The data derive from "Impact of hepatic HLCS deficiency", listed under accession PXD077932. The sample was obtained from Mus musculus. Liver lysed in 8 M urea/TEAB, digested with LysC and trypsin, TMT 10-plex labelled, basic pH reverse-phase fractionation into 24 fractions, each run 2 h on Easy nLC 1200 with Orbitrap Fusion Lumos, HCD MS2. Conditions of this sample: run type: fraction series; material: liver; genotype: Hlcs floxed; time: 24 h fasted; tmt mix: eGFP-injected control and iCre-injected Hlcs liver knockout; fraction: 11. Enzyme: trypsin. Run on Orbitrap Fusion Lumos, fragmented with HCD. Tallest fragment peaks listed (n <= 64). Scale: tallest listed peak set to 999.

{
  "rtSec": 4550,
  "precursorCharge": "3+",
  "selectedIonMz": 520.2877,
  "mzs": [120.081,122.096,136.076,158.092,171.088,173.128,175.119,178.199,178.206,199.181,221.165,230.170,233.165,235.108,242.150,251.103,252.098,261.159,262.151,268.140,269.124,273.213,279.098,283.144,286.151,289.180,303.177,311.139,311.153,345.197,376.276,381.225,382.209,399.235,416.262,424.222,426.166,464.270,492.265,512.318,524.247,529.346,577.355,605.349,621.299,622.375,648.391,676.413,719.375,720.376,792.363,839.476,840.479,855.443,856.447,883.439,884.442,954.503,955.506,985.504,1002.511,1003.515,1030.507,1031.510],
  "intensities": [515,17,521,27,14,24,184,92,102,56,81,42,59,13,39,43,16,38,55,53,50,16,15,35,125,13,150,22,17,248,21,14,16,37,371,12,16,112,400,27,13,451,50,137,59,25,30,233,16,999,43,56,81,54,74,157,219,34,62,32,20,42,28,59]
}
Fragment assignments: 120.081: F immonium | 136.076: Y immonium | 158.092: y1-NH3+ | 175.119: y1+ | 230.170: intact tag | 233.165: int FI-CO | 242.150: int IQ | 251.103: int DY-CO | 261.159: int FI | 279.098: int DY | 283.144: int YF-CO | 286.151: y2-NH3+ | 303.177: y2+ | 311.139: int YF | 345.197: b1+ | 399.235: y3-NH3+ | 416.262: y3+ | 424.222: int YFL | 426.166: int DYF | 464.270: a2+ | 492.265: b2+ | 512.318: y4-NH3+ | 529.346: y4+ | 577.355: a3+ | 605.349: b3+ | 676.413: y5+ | 720.376: b4+ | 839.476: y6+ | 855.443: a5+ | 883.439: b5+ | 954.503: y7+ | 1002.511: a6+ | 1030.507: b6+
Putative IDs:
  [TMT6plex]-DFIDYFLIQR - almost certain
Modified residues: a TMT 6/10/11-plex tag on the N-terminus | Elemental formula: C72[13C]4H112N15[15N]O19 | Error: +1.2 ppm | Backbone bonds with an ion: 9 of 9